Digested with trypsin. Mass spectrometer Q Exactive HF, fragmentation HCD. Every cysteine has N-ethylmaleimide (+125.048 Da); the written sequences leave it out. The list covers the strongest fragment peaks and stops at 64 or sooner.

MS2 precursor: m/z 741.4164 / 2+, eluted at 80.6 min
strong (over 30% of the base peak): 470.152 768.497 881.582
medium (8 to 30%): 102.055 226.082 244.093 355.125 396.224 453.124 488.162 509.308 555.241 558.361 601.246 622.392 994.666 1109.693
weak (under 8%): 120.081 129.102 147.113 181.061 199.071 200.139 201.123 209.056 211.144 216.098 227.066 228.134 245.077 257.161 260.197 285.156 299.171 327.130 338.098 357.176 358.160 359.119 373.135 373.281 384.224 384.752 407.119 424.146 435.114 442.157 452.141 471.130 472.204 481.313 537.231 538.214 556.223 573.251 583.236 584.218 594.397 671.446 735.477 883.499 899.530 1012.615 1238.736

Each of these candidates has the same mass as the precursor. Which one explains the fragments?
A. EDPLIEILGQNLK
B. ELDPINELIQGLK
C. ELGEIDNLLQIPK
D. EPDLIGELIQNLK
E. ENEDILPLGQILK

The answer is E.

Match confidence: confident
What each peak is:
y1	147.11
y2	260.20
y3	373.28
y5	558.36
y6	671.45
y7	768.50
y7 2+	384.75
y8	881.58
y9	994.67
y10	1109.69
y11	1238.74
b2	244.09
b3	373.14
b4	488.16
b5	601.25
y1-H2O	129.10
b2-H2O	226.08
b2-NH3	227.07
b3-H2O	355.13
b4-H2O	470.15
b4-NH3	471.13
b5-H2O	583.24
b5-NH3	584.22
a1	102.06
a2	216.10
a5	573.25
int. LP	211.14
int. ED	245.08
int. LGQ	299.17
int. EDI	358.16
int. NED	359.12
int. PLGQ	396.22
int. NEDI	472.20
int. PLGQI	509.31
int. PLGQIL	622.39